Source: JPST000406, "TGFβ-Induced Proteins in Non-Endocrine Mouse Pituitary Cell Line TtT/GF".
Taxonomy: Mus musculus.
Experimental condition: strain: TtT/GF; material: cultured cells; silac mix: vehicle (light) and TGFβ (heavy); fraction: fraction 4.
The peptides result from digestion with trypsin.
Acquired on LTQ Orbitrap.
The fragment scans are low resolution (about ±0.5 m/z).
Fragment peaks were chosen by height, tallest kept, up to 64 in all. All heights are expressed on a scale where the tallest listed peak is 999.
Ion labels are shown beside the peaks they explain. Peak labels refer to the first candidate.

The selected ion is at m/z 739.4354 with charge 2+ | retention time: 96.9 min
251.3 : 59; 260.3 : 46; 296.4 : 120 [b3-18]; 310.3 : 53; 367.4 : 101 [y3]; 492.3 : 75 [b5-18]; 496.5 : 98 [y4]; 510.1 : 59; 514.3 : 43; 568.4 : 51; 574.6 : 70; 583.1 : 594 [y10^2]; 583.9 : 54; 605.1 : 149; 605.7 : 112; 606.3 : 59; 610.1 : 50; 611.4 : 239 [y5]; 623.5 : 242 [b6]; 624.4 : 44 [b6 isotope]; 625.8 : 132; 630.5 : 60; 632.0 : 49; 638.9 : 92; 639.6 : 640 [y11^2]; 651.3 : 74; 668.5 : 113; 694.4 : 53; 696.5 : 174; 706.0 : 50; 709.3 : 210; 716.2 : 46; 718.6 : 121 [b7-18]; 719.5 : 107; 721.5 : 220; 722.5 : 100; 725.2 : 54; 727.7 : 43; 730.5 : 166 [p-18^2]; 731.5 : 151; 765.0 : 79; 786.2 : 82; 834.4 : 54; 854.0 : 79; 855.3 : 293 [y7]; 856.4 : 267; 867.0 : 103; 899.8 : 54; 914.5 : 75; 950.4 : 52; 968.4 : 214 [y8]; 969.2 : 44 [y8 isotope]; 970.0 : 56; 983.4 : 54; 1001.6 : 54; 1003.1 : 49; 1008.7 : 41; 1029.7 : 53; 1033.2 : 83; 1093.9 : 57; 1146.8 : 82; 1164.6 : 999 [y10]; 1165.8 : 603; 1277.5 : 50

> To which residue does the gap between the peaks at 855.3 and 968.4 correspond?
The observed gap, 113.1, agrees with the residue mass of leucine or isoleucine (L/I), 113.1.

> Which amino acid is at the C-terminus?
Lysine [K].

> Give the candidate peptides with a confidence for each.
ISLPVILMDETLK(+6), probability 99%

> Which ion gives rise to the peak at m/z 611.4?
The ion y5 accounts for m/z 611.4: the last 5 residues (DETLK), charge 1+.

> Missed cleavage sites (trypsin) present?
No, none.

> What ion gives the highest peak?
It is y10 at m/z 1164.6: the last 10 residues (PVILMDETLK), charge 1+.